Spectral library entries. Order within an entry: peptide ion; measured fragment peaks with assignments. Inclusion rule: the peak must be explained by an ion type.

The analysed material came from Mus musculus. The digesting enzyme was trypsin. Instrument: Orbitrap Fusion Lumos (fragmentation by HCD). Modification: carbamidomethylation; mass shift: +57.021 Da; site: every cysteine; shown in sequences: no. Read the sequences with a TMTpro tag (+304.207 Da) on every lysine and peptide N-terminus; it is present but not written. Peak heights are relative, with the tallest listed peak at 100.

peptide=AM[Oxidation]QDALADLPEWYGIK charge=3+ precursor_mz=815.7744
'136.076': 31 Y immonium; '159.092': 25 W immonium; '300.156': 11 internal DAL; '305.214': 17 whole tag
'376.252': 22 b1; '413.183': 20 internal PEW; '451.320': 100 y1; '523.288': 16 b2
'564.405': 34 y2; '621.426': 77 y3; '766.373': 19 b4; '773.412': 11 b5-CH4SO
'784.490': 42 y4; '837.411': 57 b5; '950.493': 20 b6; '970.574': 16 y5
'1021.530': 9 b7; '1072.562': 24 b8-CH4SO; '1136.558': 51 b8; '1196.664': 29 y7
'1249.642': 29 b9
Assignment confidence: secure

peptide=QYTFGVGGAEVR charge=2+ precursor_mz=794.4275
'136.076': 14 Y immonium; '158.092': 11 y1-NH3; '175.119': 65 y1; '257.161': 13 y2-NH3
'274.187': 100 y2; '305.215': 44 whole tag; '315.129': 8 internal GGAE; '405.278': 21 a1
'433.273': 75 b1; '571.284': 10 y6-NH3; '588.312': 28 y6; '596.336': 22 b2
'687.376': 11 y7; '697.382': 22 b3; '744.399': 24 y8; '785.417': 10 prec-H2O^2
'785.912': 17 prec-NH3^2; '844.455': 13 b4; '891.466': 43 y9; '901.472': 50 b5
'992.516': 37 y10; '1000.537': 18 b6; '1057.558': 10 b7; '1155.575': 68 y11
'1314.660': 17 b10
Assignment confidence: secure

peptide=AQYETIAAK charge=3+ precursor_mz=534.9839
'102.055': 10 E immonium; '115.087': 3 internal AA-CO; '136.076': 40 Y immonium; '143.082': 3 internal AA
'157.134': 3 internal IA-CO; '185.129': 5 internal IA; '187.144': 13 internal TI-CO; '213.087': 12 internal ET-H2O
'215.139': 5 internal TI; '231.098': 3 internal ET; '261.682': 2 y2^2; '265.119': 2 internal YE-CO
'286.176': 2 internal TIA; '293.113': 9 internal YE; '305.215': 8 whole tag; '348.258': 3 a1
'376.150': 17 internal YET-H2O; '376.252': 25 b1; '394.160': 3 internal YET; '451.320': 69 y1
'476.316': 5 a2; '504.311': 100 b2; '522.358': 93 y2; '575.386': 2 y3-H2O
'593.395': 99 y3; '639.379': 8 a3; '650.348': 5 b3-NH3; '667.374': 57 b3
'706.479': 10 y4; '768.422': 6 a4; '796.417': 52 b4; '807.527': 6 y5
'869.470': 5 a5; '879.454': 68 b5-H2O; '897.465': 56 b5; '1010.553': 2 b6
Assignment confidence: secure

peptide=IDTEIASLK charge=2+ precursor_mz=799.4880
'305.214': 47 whole tag; '390.304': 26 a1; '418.298': 57 b1; '451.320': 100 y1
'533.325': 72 b2; '546.395': 9 y2-H2O; '564.404': 29 y2; '634.375': 14 b3
'651.437': 60 y3; '722.475': 57 y4; '735.425': 15 a4; '745.409': 6 b4-H2O
'763.417': 89 b4; '790.484': 11 prec-H2O^2; '835.559': 32 y5; '848.506': 8 a5
'876.501': 66 b5; '947.538': 56 b6; '964.602': 13 y6; '1016.560': 22 b7-H2O
'1034.568': 38 b7; '1065.650': 32 y7; '1119.664': 6 a8; '1129.647': 23 b8-H2O
'1147.653': 10 b8; '1180.671': 29 y8
Assignment confidence: secure

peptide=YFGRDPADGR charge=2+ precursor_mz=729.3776
'112.087': 4 R-NH3 immonium; '158.093': 5 y1-NH3; '175.119': 8 y1; '215.114': 6 y2-NH3
'232.141': 100 y2; '305.216': 9 whole tag; '468.279': 10 b1; '472.253': 5 b5^2
'497.249': 12 y5-H2O; '498.233': 5 y5-NH3; '515.258': 94 y5; '613.810': 9 b8^2
'615.348': 3 b2; '642.316': 4 b9^2; '720.369': 20 prec-H2O^2; '720.864': 34 prec-NH3^2
'811.445': 4 b4-NH3; '828.470': 6 b4; '926.473': 19 b5-NH3; '943.497': 78 b5
'1209.592': 5 b8-NH3; '1226.614': 55 b8
Assignment confidence: secure